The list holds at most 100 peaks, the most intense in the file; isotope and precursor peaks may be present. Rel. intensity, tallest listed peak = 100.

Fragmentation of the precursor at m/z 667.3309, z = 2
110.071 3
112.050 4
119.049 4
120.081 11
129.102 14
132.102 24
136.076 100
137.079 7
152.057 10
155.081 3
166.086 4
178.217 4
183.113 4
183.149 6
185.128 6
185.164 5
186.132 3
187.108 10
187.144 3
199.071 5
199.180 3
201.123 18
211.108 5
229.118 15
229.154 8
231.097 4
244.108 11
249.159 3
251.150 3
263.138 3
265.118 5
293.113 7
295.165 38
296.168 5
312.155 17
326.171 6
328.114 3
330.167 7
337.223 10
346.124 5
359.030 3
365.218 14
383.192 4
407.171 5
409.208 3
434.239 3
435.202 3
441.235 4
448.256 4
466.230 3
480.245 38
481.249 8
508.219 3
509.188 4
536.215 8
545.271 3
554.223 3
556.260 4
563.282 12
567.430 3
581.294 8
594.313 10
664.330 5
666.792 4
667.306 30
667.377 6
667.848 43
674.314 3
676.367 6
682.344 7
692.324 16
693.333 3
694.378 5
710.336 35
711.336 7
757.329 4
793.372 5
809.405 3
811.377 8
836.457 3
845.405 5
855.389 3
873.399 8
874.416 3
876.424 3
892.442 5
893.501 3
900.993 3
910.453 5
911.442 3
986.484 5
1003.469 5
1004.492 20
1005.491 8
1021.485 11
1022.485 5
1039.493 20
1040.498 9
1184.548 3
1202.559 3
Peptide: EVTPGPIDTEYL
Assignment confidence: very strong
Intensity explained: 54%
Bonds covered: 8 of 11
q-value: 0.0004
Source protein: Carbamoyl-phosphate synthase [ammonia], mitochondrial (CPS1, P31327)
Position in protein: 379-390
Neutral mass: 1332.647 Da
Residues whose order the peaks leave open: E1-V2, P4-P6
Fragment matches:
132.102,y1+
136.076,imm Y
137.079,imm Y M+1
155.081,PG internal
201.123,a2+
211.108,b2-H2O+
229.118,b2+
231.097,TE internal
265.118,EY-CO internal
293.113,EY internal
295.165,y2+
296.168,y2+ M+1
312.155,b3-H2O+
326.171,PID internal
328.114,DTE-H2O internal
330.167,b3+
346.124,DTE internal
365.218,PGPI internal
383.192,GPID internal
409.208,b4-H2O+
466.230,b5-H2O+
480.245,PGPID internal
481.249,PGPID internal M+1
509.188,DTEY internal
556.260,PIDTE internal
563.282,b6-H2O+
581.294,b6+
676.367,b7-H2O+
694.378,b7+
809.405,b8+
892.442,b9-H2O+
910.453,b9+
986.484,y9-H2O+
1004.492,y9+
1005.491,y9+ M+1
1021.485,b10-H2O+
1022.485,b10-H2O+ M+1
1039.493,b10+
1040.498,b10+ M+1
1184.548,b11-H2O+
1202.559,b11+

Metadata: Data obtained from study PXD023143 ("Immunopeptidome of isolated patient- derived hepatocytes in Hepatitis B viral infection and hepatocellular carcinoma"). The sample analysed here came from Homo sapiens. The sample: extract: HLA-I bound peptides (immunoprecipitation). Prep note: protease digestion skipped. Instrument used: Orbitrap Fusion Lumos. Fragmentation used: HCD.